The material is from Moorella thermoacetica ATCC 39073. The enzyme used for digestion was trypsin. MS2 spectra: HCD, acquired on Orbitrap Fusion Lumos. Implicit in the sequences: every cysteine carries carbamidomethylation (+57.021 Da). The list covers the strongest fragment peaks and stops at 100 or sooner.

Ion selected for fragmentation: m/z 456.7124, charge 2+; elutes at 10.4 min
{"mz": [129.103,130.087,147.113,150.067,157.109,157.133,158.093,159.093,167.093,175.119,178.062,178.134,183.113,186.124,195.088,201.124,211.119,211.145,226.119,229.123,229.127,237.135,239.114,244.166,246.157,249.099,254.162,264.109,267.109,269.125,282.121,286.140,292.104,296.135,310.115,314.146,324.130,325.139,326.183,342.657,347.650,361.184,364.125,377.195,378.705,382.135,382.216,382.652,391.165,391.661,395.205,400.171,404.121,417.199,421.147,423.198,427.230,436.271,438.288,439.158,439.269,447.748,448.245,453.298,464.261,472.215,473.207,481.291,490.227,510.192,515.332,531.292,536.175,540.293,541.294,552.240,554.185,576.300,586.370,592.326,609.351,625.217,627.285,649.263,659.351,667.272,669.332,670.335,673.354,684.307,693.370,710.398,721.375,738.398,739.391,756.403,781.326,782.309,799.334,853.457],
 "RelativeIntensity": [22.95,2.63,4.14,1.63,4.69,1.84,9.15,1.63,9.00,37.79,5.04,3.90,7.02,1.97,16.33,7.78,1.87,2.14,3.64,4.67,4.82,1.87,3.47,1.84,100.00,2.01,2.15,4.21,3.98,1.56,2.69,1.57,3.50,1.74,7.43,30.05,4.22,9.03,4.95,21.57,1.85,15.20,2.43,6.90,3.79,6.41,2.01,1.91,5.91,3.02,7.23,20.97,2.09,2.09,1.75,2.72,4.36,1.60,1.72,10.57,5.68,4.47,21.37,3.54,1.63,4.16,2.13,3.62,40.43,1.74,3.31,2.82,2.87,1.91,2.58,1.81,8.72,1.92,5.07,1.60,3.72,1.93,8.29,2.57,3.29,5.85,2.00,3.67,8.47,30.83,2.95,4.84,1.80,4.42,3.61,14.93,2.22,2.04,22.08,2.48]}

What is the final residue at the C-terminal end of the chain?
Arginine, written R.

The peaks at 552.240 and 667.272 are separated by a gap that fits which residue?
Gap: 115.032 | Match: aspartate (D) | Residue mass: 115.027

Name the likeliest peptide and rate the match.
LDGHEDAR
Chance of being right: 99%
Next best: n/a

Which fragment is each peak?
m/z 175.119: y1
m/z 246.157: y2
m/z 361.184: y3
m/z 490.227: y4
m/z 627.285: y5
m/z 314.146: y5++
m/z 684.307: y6
m/z 342.657: y6++
m/z 799.334: y7
m/z 400.171: y7++
m/z 286.140: b3
m/z 423.198: b4
m/z 552.240: b5
m/z 667.272: b6
m/z 157.109: y1-H2O
m/z 158.093: y1-NH3
m/z 229.127: y2-NH3
m/z 472.215: y4-H2O
m/z 781.326: y7-H2O
m/z 782.309: y7-NH3
m/z 391.165: y7-H2O++
m/z 391.661: y7-NH3++
m/z 649.263: b6-H2O
m/z 201.124: a2
m/z 395.205: a4
m/z 167.093: int. GH-CO
m/z 195.088: int. GH
m/z 239.114: int. HE-CO
m/z 249.099: int. HE-H2O
m/z 267.109: int. HE
m/z 310.115: int. DGH
m/z 324.130: int. GHE
m/z 364.125: int. HED-H2O
m/z 382.135: int. HED
m/z 439.158: int. DGHE
Further peaks fit a co-eluting peptide: RPQVQER (2+, m/z 456.75): b2 254.162, b4 481.291, y4 531.292, b5 609.351, y5 659.351, y6 756.403